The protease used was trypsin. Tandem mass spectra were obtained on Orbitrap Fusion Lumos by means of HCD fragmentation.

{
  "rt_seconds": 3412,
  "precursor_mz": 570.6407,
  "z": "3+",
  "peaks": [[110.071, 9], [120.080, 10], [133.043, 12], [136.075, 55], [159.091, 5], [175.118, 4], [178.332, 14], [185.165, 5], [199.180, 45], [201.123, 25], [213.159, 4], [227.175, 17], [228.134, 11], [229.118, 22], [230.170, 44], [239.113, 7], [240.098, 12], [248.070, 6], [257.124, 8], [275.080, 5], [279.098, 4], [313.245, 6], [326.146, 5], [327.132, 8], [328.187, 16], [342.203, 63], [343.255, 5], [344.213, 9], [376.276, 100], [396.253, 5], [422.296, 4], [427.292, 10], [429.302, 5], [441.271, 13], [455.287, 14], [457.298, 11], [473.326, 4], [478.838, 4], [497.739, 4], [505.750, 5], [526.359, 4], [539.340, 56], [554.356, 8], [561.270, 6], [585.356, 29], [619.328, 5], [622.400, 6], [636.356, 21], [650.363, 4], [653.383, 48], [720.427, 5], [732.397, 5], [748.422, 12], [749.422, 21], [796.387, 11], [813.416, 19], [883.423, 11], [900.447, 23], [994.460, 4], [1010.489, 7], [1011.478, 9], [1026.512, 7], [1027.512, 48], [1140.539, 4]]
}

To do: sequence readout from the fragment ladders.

The precursor is at m/z 570.6407, its charge is 3+, and its neutral mass is 1708.900 Da.

The y-ion series, read from the C-terminus, with a start of 19.018 (water plus a proton):
y1 376.276: +357.258 = K(+229.16)
y2 539.340: +163.064 = Y
y3 653.383: +114.043 = N
y4 813.416: +160.033 = C(+57.02)
y5 900.447: +87.031 = S
Last y ion to whole peptide (MH+): 809.46 = an unread stretch

b series, N-terminal end first, starting from the mass of a proton (1.007):
b2 227.175: +226.168 = possibly L/I + L/I
b3 342.203: +115.028 = D
b4 455.287: +113.084 = L/I
b5 554.356: +99.069 = V

Across the two ladders, b 554.356 to the complement of y 900.447: 256.11 = possibly Q + Q

That gives [226.168 Da]DLV[256.11 Da]SC[Carbamidomethyl]NYK[TMT6plex]; these steps do not settle the rest. L = Leu or Ile.

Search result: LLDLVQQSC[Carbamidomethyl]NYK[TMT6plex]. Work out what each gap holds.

Gap 226.168 -> LL (226.168)
Gap 256.11 -> QQ (256.117)
Its calculated mass is 1708.902 Da, and the precursor gives 1708.900.

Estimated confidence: 0.99
Assigned peaks:
y1	376.276
b3	342.203
y2	539.340
imm(Y)	136.075
y3	653.383
a2	199.180
tag ion	230.170
internal LD-CO	201.123
y5	900.447
internal LD	229.118
y3-NH3	636.356
y4	813.416
b2	227.175
internal DLV	328.187
b4	455.287
internal LDLV	441.271
imm(C(cam))	133.043
y5-NH3	883.423
y4-NH3	796.387
internal VQ	228.134
a4	427.292
y6-NH3	1011.478
b5	554.356
internal QQ	257.124
y6-H2O	1010.489
internal SC[Carbamidomethyl]	248.070
internal LV-CO	185.165
y6-H2O++	505.750
internal C[Carbamidomethyl]N	275.080
a5	526.359
internal LV	213.159